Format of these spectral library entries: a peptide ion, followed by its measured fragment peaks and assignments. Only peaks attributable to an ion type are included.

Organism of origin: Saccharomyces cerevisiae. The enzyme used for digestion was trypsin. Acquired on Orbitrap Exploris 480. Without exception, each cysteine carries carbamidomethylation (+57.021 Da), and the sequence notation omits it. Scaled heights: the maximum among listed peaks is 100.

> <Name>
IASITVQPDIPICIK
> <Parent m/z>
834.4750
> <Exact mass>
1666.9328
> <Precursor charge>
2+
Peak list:
101.072 5 [imm Q]; 147.113 4 [y1]; 157.135 5 [a2]; 173.128 23 [int(SI-CO)]; 183.114 9 [int(SI-H2O)]
183.150 5 [int(IP-CO)]; 185.128 17 [b2]; 197.130 5 [int(IT-H2O)]; 201.124 17 [int(SI)]; 211.145 4 [int(IP)]
213.087 5 [int(PD)]; 215.140 6 [int(IT)]; 228.135 4 [int(VQ)]; 246.127 6 [int(IC-CO)]; 254.150 45 [b3-H2O]
260.198 3 [y2]; 272.160 27 [b3]; 274.122 4 [int(IC)]; 284.161 16 [int(SIT-H2O)]; 296.198 8 [int(ITV-H2O)]
302.172 9 [int(SIT)]; 314.208 3 [int(ITV)]; 326.172 10 [int(PDI)]; 329.183 7 [int(TVQ)]; 357.251 5 [a4]
367.235 11 [b4-H2O]; 371.174 23 [int(PIC)]; 373.208 6 [int(ASIT)]; 385.248 4 [b4]; 420.227 29 [y3]
442.263 3 [int(ITVQ)]; 468.283 9 [b5-H2O]; 484.258 14 [int(IPIC)]; 486.290 4 [b5]; 536.308 3 [int(PDIPI)]
567.354 5 [b6-H2O]; 585.357 4 [b6]; 630.364 100 [y5]; 743.449 36 [y6]; 955.527 86 [y8]
1065.575 9 [y9-H2O]; 1066.563 33 [y9-NH3]; 1083.586 9 [y9]; 1182.649 12 [y10]; 1283.702 15 [y11]
How sure: 99%

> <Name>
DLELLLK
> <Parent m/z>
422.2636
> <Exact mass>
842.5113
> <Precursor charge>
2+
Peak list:
129.102 12 [y1-H2O]; 130.087 9 [y1-NH3]; 147.113 13 [y1]; 201.123 100 [a2]; 229.118 8 [b2]
243.135 15 [int(LE)]; 260.197 15 [y2]; 356.219 16 [int(LEL)]; 373.281 10 [y3]; 486.364 10 [y4]
615.405 33 [y5]
How sure: 99%